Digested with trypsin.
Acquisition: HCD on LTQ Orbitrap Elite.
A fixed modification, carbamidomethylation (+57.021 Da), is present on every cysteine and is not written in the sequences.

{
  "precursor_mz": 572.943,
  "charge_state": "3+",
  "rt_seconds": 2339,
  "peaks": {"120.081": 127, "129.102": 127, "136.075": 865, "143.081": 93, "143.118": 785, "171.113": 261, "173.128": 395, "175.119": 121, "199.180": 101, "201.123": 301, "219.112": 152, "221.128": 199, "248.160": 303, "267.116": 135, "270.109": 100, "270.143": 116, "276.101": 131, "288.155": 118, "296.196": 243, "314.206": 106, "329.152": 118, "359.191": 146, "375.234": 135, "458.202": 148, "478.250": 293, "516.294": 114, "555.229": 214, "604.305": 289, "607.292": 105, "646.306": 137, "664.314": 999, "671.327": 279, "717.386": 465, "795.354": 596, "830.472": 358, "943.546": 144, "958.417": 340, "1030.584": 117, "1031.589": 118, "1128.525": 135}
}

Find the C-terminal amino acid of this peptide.
Lysine (K).

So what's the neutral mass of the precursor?
1715.807 Da = 3 × (m/z − 1.00728).

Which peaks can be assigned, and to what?
664.314: y(6)+; 136.075: immonium Y; 143.118: a(2)+; 795.354: y(7)+; 958.417: y(8)+; 248.160: y(2)+; 478.250: y(4)+; 171.113: b(2)+; 359.191: y(3)-H2O+; 646.306: y(6)-H2O+; 1128.525: y(10)+; 276.101: internal SMG; 129.102: y(1)-H2O+; 288.155: internal SLS; 270.143: internal SLS-H2O; 607.292: y(5)+

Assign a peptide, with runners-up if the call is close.
AVSLSMGLYMGETETK (confident)
Probably mixed in: LSLLLNDISR, 2+, precursor 572.34. Ions: 175.119: y(1)+; 201.123: b(2)+; 314.206: b(3)+; 375.234: y(3)+; 604.305: y(5)+; 717.386: y(6)+; 830.472: y(7)+; 1030.584: y(9)+